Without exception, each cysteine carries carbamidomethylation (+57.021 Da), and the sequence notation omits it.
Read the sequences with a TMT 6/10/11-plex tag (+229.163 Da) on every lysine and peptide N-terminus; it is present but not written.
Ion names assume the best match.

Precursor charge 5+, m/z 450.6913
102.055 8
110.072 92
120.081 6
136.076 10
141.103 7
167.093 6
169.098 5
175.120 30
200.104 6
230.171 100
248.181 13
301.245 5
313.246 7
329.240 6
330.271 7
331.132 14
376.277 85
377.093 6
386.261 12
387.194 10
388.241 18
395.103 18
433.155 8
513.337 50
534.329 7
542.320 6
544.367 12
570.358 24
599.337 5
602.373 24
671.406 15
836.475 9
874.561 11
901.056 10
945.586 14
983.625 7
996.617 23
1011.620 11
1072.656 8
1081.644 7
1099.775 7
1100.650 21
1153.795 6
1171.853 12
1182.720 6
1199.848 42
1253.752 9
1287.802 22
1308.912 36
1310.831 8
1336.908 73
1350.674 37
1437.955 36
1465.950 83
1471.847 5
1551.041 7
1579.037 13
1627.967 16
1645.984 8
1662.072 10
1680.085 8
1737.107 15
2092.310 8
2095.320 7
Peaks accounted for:
230.17: tag ion
110.07: Imm-H
376.28: y_1
1465.95: b_7
1336.91: b_6
513.34: y_2
1199.85: b_5
1308.91: a_6
1437.96: a_7
570.36: y_3
1737.11: b_10
671.41: y_4
1579.04: b_8
1171.85: a_5
1662.07: b_9-H2O
1680.09: b_9
102.06: Imm-E
1551.04: a_8
329.24: b_1
301.25: a_1
What it could be: {"VKVGKHELTGHK": "very strong"}
Formula: C91[13C]16H181N23[15N]4O24 | Theoretical neutral mass: 2248.4191 Da | Precursor mass error: +0.5 ppm | Bonds covered: 8 of 11 | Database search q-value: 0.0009 | Protein: 5'-AMP-activated protein kinase catalytic subunit alpha-1 (PRKAA1, Q13131) | Protein's organism: Homo sapiens | Neutral mass: 2248.420 Da

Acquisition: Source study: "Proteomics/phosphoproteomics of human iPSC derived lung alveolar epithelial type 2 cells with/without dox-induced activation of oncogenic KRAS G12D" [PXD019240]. The sample was prepared from Homo sapiens. Conditions of this sample: strain: iPSC line with NKX2-1 GFP and SFTPC tdTomato reporters; material: iPSC-derived alveolar epithelial type 2 cells; genotype: doxycycline-inducible KRAS G12D in AAVS1; extract: whole proteome; tmt mix: doxycycline vs vehicle. The proteins underwent trypsin digestion. Instrument used: Q Exactive HF-X. Note that fragments of known charge are reported as if singly charged.